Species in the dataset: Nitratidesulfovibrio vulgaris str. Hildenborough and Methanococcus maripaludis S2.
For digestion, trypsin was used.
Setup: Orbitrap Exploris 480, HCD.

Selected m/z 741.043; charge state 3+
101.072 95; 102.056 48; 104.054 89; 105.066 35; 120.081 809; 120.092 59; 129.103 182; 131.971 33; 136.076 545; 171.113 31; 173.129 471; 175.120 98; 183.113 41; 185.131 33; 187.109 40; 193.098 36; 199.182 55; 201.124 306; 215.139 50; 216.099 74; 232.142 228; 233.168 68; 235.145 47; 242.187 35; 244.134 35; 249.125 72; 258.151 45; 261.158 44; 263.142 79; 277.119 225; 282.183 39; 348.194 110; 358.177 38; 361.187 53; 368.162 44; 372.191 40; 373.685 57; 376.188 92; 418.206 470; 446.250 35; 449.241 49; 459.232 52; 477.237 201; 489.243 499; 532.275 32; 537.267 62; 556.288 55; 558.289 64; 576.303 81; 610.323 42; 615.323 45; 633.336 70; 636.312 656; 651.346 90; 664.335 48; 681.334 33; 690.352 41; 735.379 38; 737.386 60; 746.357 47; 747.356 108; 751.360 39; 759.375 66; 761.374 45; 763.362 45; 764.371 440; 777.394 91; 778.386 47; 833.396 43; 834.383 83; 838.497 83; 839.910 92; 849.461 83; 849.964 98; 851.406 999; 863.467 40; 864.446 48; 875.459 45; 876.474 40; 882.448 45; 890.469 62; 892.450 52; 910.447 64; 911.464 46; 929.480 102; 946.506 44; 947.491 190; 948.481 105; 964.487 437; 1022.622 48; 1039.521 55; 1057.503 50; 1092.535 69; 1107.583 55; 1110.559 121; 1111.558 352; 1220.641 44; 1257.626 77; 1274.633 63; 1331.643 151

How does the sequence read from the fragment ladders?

Precursor m/z 741.043, charge 3+, neutral mass 2220.107 Da.

y fragments, read from the C-terminus, starting with one water and one proton (19.018):
y1 175.120: +156.102 = R
y2 232.142: +57.022 = G
y3 361.187: +129.045 = E
y4 418.206: +57.019 = G
y5 489.243: +71.037 = A
y6 636.312: +147.069 = F
y7 764.371: +128.059 = Q
y8 851.406: +87.035 = S
y9 964.487: +113.081 = L/I
y10 1111.558: +147.071 = F
y11 1274.633: +163.075 = Y
y12 1331.643: +57.010 = G
Final y -> MH+: 889.47 = unidentified residues

In the b series, reading runs from the N-terminus and begins at a proton (1.007):
b2 201.124: +200.117 = possibly L/I + S, or T + V
b3 348.194: +147.070 = F
b4 477.237: +129.043 = E
b5 576.303: +99.066 = V
b6 633.336: +57.033 = G
b8 777.394: +144.058 = possibly G + S
b9 890.469: +113.075 = L/I
b10 947.491: +57.022 = G
b11 1110.559: +163.068 = Y
b12 1257.626: +147.067 = F

Putting the steps together: [gap 200.117]FEVG[gap 144.058]LGYFLSQFAGEGR. This is not a full sequence. Read L as L or I.

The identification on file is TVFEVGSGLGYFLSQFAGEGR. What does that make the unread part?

- TV: calculated 200.116, observed 200.117
- SG: calculated 144.053, observed 144.058
Whole peptide: calculated 2220.085 Da, measured 2220.107.

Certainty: 0.99
Matched peaks:
y1	175.120
y2	232.142
y3	361.187
y4	418.206
y5	489.243
y6	636.312
y7	764.371
y8	851.406
y9	964.487
y10	1111.558
y10++	556.288
y11	1274.633
y12	1331.643
b2	201.124
b3	348.194
b4	477.237
b5	576.303
b6	633.336
b8	777.394
b9	890.469
b10	947.491
b11	1110.559
b12	1257.626
y7-H2O	746.357
y7-NH3	747.356
y7-H2O++	373.685
y8-H2O	833.396
y8-NH3	834.383
b2-H2O	183.113
b4-H2O	459.232
b5-H2O	558.289
b6-H2O	615.323
b8-H2O	759.375
b10-H2O	929.480
b11-H2O	1092.535
a2	173.129
a4	449.241
int(GL)	171.113
int(SQ)	216.099
int(FE-CO)	249.125
int(FE)	277.119
int(VFE-H2O)	358.177
int(GYF)	368.162
int(VFE)	376.188
immonium Q	101.072
immonium E	102.056
immonium F	120.081
immonium Y	136.076